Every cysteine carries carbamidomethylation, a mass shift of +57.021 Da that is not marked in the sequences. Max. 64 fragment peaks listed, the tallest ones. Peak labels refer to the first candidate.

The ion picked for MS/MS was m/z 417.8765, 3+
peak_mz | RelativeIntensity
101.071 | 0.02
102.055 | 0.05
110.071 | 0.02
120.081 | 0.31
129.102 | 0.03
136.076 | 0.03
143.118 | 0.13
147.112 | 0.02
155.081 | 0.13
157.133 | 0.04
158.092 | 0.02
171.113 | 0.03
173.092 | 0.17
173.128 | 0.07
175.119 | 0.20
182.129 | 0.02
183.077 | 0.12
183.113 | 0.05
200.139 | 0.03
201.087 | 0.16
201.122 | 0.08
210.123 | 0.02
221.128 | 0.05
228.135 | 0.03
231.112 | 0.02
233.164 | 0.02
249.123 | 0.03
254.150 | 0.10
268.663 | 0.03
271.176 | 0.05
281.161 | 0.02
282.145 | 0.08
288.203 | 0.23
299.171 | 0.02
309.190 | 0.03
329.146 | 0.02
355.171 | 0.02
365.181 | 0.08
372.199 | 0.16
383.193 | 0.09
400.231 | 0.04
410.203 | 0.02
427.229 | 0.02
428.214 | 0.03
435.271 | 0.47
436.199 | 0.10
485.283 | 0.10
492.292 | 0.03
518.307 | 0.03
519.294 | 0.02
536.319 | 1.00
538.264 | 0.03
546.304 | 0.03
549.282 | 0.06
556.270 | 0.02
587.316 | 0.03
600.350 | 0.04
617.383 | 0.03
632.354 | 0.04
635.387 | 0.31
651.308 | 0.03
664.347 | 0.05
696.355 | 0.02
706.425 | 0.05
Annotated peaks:
- 175.119: y1
- 436.199: y3
- 549.282: y4
- 696.355: y5
- 228.135: b2
- 299.171: b3
- 428.214: b4
- 556.270: b5
- 158.092: y1-17
- 372.199: y3-64
- 485.283: y4-64
- 632.354: y5-64
- 210.123: b2-18
- 281.161: b3-18
- 282.145: b3-17
- 410.203: b4-18
- 538.264: b5-18
- 101.071: a1
- 200.139: a2
- 271.176: a3
- 102.055: immonium E
- 120.081: immonium F
Peptide matches:
- QVAEQFLNM[+15.9949]R [secure]
Mods: oxidation on M9
Calculated monoisotopic mass: 1250.6078 Da
Bonds covered: 7 of 9
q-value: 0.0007
Protein: Cytochrome b-c1 complex subunit 2, mitochondrial (Uqcrc2, Q9DB77)
Stretches of unproven order: Q1-V2, N8-M9

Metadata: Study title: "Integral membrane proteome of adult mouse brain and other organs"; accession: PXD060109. Organism of origin: Mus musculus. Sample conditions: genotype: wild type; material: heart; extract: integral membrane fraction (carbonate-extracted); time: adult. Protein cleavage by trypsin.